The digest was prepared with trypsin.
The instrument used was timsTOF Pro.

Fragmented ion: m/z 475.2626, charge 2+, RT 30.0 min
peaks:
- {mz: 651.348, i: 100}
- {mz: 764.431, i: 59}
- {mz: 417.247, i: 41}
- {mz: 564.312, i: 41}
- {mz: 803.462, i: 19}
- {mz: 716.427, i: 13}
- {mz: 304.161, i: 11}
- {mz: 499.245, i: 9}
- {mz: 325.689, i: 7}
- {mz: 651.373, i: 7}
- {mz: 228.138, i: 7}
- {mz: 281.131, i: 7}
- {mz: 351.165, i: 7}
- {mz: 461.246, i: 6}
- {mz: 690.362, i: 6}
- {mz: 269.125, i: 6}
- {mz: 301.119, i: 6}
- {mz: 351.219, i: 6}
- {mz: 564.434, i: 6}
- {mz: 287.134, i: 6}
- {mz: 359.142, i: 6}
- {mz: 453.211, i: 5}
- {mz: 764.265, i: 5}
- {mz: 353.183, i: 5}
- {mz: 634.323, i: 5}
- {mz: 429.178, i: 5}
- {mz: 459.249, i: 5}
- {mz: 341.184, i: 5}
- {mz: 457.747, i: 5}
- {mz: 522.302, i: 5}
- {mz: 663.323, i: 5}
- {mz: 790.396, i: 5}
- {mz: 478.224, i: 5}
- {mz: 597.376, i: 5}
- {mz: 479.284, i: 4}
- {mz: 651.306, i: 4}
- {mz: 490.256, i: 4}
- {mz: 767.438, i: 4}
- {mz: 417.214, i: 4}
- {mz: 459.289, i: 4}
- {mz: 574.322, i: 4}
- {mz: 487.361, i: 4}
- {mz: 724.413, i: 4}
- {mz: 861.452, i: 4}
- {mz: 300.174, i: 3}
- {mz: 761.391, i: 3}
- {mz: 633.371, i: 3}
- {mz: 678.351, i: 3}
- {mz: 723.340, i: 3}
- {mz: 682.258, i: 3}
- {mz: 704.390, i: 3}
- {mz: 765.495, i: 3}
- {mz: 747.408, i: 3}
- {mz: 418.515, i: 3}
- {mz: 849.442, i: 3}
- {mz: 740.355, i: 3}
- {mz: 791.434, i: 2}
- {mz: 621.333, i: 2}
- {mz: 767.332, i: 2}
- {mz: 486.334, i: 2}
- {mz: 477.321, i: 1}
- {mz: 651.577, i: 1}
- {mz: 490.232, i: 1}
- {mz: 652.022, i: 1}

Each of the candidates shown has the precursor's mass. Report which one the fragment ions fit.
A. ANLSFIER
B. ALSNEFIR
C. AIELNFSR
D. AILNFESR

The answer is A.

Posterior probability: 90%
Interpreted peaks: 287.134 y2-NH3+, 304.161 y2+, 417.247 y3+, 564.312 y4+, 634.323 y5-NH3+, 651.348 y5+, 747.408 y6-NH3+, 764.431 y6+, 861.452 y7-NH3+